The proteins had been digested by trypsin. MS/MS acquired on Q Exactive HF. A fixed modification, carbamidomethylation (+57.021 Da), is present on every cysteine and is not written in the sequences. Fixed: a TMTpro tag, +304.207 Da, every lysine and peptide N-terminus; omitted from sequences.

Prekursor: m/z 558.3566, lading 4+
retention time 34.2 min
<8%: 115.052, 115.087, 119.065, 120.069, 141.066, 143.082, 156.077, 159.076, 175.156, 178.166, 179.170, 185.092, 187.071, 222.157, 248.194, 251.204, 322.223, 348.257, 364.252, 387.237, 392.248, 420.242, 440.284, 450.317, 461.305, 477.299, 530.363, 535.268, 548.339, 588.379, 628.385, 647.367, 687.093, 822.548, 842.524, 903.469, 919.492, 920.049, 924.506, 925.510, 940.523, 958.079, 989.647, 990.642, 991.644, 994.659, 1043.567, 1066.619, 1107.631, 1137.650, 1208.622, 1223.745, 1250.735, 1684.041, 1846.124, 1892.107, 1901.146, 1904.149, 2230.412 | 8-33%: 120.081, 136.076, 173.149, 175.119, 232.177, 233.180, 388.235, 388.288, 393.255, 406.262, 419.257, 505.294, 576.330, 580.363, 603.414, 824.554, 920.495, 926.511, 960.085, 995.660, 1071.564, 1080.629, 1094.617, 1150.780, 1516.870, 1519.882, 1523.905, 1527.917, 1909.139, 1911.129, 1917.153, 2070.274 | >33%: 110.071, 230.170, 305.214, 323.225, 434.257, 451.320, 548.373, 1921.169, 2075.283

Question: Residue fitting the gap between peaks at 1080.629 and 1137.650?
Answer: Observed 57.021, residue mass 57.021, matched to glycine (G).

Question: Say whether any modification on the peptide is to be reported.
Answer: None to report.

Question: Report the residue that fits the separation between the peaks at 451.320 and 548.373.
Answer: The gap comes to 97.053. The residue that fits is proline (P), residue mass 97.053.

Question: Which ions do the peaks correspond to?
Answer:
451.320,y1 +K
548.373,y2 +P
1150.780,y5 +GLK
419.257,b1 +N
1080.629,b4 +KND
1137.650,b5 +G
1250.735,b6 +L
530.363,y2-H2O
2230.412,prec
305.214,tag ion

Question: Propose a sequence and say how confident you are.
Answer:
* NKNDGLKPK (prob. 0.99)

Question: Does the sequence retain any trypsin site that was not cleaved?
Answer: 1 found, after K2.

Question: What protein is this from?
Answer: Activity-dependent neuroprotector homeobox protein (Adnp, Q9JKL8), residues 147 to 155.

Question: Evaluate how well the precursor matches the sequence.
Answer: The m/z should be 558.3561 in theory, so the error is +1.0 ppm.